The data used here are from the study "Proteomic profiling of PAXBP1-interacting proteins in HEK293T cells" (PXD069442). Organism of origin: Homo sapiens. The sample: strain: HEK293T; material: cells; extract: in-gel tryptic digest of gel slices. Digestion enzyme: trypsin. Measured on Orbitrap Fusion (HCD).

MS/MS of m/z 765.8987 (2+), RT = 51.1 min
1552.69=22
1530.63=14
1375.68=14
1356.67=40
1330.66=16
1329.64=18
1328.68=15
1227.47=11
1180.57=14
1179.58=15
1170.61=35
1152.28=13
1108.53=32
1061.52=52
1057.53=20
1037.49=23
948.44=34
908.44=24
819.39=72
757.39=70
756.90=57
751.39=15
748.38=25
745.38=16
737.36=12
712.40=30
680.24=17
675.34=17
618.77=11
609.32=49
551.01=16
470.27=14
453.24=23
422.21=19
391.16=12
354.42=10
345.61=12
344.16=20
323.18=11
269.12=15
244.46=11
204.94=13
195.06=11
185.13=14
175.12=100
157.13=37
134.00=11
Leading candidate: AIERLEGSSGGIGER
Reliability: 0.99
PTMs: none
Formula: C62H107N21O24
Mass error: +2.0 ppm
Matched intensity: 62%
Protein match: PAX3- and PAX7-binding protein 1 (PAXBP1, Q9Y5B6)
Protein's organism: Homo sapiens
Interpreted peaks: 175.12 = y1, 675.34 = y7, 819.39 = y9, 948.44 = y10, 1061.52 = y11, 609.32 = y12^2, 185.13 = b2, 470.27 = b4, 712.40 = b6, 1057.53 = b11, 1170.61 = b12, 1356.67 = b14, 344.16 = y3-17, 1329.64 = y13-17, 453.24 = b4-17, 157.13 = a2, 1328.68 = a14, 756.90 = prec-18^2, 757.39 = prec-17^2